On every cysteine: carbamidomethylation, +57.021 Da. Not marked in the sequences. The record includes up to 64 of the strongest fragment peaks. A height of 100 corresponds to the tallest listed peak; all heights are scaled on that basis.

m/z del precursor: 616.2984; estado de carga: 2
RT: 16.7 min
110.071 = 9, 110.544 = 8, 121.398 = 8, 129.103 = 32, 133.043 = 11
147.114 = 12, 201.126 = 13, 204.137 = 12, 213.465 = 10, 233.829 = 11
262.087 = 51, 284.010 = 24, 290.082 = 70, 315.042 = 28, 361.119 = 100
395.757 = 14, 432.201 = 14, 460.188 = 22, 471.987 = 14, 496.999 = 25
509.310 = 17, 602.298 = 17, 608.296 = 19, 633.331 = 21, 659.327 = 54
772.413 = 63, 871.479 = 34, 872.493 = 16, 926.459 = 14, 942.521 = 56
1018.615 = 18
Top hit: CEAVIGHFNGK - 99%
PTMs: only the fixed ones
Chemical formula: C53H82N16O16S
Error: +0.6 ppm
Bonds covered: 6 of 10
Order not fixed by the main ion series: C1-E2, G6-N9
Annotation: y1 = 147.114; y2 = 204.137; y6 = 659.327; y7 = 772.413; y8 = 871.479; y9 = 942.521; b2 = 290.082; b3 = 361.119; b4 = 460.188; y1-H2O = 129.103; a1 = 133.043; a2 = 262.087; imm H = 110.071

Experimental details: The sample was obtained from Homo sapiens. Experimental condition: strain: HepG2; material: cell lysate; extract: biotinylated RNA probe streptavidin pull-down; fraction: gel band 07. Peptides were produced with trypsin as the protease. MS used: Orbitrap Fusion Lumos.